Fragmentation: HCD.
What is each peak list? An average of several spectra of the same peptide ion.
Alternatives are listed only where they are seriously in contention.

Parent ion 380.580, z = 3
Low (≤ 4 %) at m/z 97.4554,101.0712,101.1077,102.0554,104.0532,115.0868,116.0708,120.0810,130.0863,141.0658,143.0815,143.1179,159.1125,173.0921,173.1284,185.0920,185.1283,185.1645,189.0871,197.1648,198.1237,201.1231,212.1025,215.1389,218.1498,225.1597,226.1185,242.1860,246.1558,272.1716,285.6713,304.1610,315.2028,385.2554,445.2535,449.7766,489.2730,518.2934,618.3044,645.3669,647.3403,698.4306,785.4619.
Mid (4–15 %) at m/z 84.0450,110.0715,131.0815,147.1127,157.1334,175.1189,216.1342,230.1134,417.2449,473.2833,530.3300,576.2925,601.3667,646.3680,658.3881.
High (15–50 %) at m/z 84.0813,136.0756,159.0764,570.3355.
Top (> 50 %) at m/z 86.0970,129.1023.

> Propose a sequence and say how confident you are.
IKLSKPGAVAR [secure]

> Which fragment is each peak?
- Imm-K-NH3, 84.0813
- Imm-L/I, 86.0970
- Imm-K, 101.1077
- y(1), 175.1189
- b(2)-NH3, 225.1597
- PGA internal, 226.1185
- b(2), 242.1860
- y(2), 246.1558
- y(6)^2, 285.6713
- y(9)^2, 449.7766
- y(5), 473.2833
- y(6), 570.3355
- y(7), 698.4306
- y(8), 785.4619